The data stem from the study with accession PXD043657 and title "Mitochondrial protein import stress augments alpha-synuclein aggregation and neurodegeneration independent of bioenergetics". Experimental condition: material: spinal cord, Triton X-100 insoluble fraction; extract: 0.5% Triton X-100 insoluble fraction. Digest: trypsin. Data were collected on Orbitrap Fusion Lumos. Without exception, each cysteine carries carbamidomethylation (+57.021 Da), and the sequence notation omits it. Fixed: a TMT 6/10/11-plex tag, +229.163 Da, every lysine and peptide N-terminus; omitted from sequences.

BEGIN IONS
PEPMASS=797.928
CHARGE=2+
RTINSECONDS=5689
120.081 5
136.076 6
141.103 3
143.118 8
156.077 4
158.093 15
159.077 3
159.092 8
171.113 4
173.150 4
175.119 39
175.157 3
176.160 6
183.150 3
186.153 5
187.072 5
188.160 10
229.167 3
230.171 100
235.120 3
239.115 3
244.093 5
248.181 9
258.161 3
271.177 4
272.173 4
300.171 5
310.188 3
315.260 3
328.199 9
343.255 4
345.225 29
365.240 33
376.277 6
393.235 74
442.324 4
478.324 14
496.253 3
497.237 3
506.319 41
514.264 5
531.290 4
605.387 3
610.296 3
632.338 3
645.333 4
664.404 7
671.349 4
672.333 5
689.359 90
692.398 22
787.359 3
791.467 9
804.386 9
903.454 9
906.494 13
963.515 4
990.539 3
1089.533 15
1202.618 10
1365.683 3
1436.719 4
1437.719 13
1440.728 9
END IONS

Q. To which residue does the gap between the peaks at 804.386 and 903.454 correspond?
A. For a gap of 99.068, the match is valine (V), with residue mass 99.068.

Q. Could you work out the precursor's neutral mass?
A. Multiplying (m/z − 1.00728) by 2 gives a neutral mass of 1593.841 Da.

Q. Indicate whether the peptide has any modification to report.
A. Negative.

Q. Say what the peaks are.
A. y(1) = 175.119; y(3) = 345.225; y(5) = 531.290; y(6) = 632.338; y(7) = 689.359; y(8) = 804.386; y(9) = 903.454; y(10) = 1089.533; y(11) = 1202.618; b(1) = 393.235; b(2) = 506.319; b(3) = 692.398; b(4) = 791.467; b(5) = 906.494; b(6) = 963.515; y(1)-NH3 = 158.093; y(2)-NH3 = 271.177; y(3)-NH3 = 328.199; y(5)-NH3 = 514.264; y(7)-H2O = 671.349; y(7)-NH3 = 672.333; y(8)-NH3 = 787.359; a(1) = 365.240; a(2) = 478.324; a(3) = 664.404; int GL-CO = 143.118; int GT = 159.077; int GL = 171.113; int GE = 187.072; int GEG = 244.093; int IW = 300.171; Y immonium = 136.076; W immonium = 159.092; whole tag = 230.171

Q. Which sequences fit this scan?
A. YIWVDGTGEGLR - 99%

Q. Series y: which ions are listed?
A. y1, y3, y5, y6, y7, y8, y9, y10 and y11.

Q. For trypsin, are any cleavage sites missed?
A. Zero missed sites.